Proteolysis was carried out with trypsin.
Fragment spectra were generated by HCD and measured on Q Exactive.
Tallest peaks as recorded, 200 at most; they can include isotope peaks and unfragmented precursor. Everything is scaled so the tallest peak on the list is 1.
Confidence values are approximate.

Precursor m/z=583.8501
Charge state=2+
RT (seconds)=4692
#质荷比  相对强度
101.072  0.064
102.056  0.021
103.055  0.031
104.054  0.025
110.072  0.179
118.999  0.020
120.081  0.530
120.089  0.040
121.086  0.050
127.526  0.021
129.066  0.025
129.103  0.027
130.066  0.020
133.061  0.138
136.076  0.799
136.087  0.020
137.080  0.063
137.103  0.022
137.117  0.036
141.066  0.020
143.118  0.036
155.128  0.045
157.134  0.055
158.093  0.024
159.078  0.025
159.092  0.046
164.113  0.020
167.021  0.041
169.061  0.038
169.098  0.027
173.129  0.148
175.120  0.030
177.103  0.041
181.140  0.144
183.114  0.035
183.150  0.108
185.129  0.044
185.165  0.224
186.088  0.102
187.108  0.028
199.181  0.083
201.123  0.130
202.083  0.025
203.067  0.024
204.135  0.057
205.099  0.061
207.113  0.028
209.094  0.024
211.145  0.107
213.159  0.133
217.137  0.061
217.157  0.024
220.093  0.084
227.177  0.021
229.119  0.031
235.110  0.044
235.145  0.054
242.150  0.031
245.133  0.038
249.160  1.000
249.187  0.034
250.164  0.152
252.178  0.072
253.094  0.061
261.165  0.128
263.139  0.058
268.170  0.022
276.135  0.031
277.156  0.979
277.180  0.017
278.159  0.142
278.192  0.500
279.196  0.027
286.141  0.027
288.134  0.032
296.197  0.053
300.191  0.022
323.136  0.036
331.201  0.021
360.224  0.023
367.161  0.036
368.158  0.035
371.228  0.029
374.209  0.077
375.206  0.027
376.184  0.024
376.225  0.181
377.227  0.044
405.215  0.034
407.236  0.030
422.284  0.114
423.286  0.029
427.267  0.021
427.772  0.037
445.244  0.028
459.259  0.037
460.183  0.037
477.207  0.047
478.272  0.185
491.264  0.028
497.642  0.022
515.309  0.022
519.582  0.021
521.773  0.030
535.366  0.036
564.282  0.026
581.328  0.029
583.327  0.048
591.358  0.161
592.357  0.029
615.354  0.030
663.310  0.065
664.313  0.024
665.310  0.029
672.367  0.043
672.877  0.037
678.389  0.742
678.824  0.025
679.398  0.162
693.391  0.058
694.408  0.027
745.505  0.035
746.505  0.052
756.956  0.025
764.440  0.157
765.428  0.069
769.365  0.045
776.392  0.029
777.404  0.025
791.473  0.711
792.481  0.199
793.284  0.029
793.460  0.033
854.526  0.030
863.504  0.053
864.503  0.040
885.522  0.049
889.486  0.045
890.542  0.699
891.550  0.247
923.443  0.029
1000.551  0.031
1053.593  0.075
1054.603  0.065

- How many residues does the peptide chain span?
  10 residues.

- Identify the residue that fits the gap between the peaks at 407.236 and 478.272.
  The observed gap, 71.036, agrees with the residue mass of alanine (A), 71.037.

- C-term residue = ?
  Arginine, symbol R.

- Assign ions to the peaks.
  181.140: y1 +R[Label:13C(6)]
278.192: y2 +P
407.236: y3 +E
478.272: y4 +A
591.358: y5 +L
678.389: y6 +S
791.473: y7 +I
890.542: y8 +V
277.156: b2 +IY
376.225: b3 +V
164.113: y1-NH3
261.165: y2-NH3
249.160: a2
157.134: int. LA-CO
173.129: int. IS-CO
183.114: int. IS-H2O
185.129: int. LA
185.165: int. VI-CO
201.123: int. IS
213.159: int. VI
235.145: int. YV-CO
263.139: int. YV
300.191: int. VIS
102.056: E immonium
136.076: Y immonium
137.080: Y immonium iso1
250.164: a2 iso1
278.159: b2 iso1
279.196: y2 iso1
377.227: b3 iso1
592.357: y5 iso1
679.398: y6 iso1
792.481: y7 iso1
891.550: y8 iso1

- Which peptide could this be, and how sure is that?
  IYVISLAEPR[Label:13C(6)] (0.99)

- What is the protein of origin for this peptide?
  Aspartate--tRNA ligase, cytoplasmic (DARS1, P14868), residues 142 to 151.

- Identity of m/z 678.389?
  m/z: 678.389 | Ion: y6 | Description: the last 6 residues (SLAEPR), charge 1+